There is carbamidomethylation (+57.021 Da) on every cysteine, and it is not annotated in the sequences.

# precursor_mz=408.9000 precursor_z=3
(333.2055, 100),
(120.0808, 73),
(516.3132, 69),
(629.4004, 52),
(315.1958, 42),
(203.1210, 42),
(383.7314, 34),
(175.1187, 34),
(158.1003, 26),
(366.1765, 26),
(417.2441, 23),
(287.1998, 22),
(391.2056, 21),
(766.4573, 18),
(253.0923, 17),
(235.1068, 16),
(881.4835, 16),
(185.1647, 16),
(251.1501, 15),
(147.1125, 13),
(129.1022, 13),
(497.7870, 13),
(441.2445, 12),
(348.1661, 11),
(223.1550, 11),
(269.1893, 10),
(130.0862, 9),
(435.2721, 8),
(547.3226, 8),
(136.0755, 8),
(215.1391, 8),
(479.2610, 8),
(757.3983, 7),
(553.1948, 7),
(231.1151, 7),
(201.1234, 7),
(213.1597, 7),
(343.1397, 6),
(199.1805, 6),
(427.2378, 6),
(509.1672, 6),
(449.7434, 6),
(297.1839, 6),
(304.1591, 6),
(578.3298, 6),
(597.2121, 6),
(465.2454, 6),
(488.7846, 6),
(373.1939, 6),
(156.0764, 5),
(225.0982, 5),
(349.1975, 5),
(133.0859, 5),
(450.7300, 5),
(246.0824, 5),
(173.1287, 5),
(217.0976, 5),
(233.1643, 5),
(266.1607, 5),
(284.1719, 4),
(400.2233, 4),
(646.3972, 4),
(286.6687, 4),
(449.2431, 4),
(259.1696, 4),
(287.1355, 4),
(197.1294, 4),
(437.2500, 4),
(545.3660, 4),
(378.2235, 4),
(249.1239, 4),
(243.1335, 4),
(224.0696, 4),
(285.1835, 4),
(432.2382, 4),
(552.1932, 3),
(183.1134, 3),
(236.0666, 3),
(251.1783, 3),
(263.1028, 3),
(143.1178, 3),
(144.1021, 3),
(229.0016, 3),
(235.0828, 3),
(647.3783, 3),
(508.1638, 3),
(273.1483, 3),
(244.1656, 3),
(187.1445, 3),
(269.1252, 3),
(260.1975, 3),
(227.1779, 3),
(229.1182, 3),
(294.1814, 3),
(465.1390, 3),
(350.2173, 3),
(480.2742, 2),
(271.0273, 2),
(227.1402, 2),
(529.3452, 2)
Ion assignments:
ion	m/z
y1	175.12
y2	304.16
y3	417.24
y4	516.31
y5	629.40
y6	766.46
y6 2+	383.73
y7	881.48
y7 2+	441.24
y8 2+	497.79
y9 2+	547.32
b2	231.12
y2-NH3	287.14
y3-NH3	400.22
y7-H2O 2+	432.24
y8-H2O 2+	488.78
a2	203.12
internal HLV	350.22
internal LDH	366.18
internal VLDH	465.25
internal LDHL	479.26
Top candidate: MVLDHLVIQ(+0.98)R, probability 0.90
Modified residues: deamidation on Q9
Formula: C54H93N15O15S
Precursor mass error: +7.0 ppm
Explained intensity: 36%
Bond coverage: 9 of 9
Precursor neutral mass: 1223.678 Da
Order taken from the database: none

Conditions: Organism(s): Homo sapiens. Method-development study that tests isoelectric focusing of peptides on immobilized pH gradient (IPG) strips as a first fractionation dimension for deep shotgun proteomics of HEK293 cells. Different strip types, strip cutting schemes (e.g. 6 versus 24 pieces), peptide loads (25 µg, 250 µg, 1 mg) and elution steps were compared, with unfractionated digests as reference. Sample details: run type: fraction series; strain: HEK293; material: cells; dose: 250 µg peptide; fraction: 06. Protein digestion was performed with trypsin. Fragmentation mode: HCD.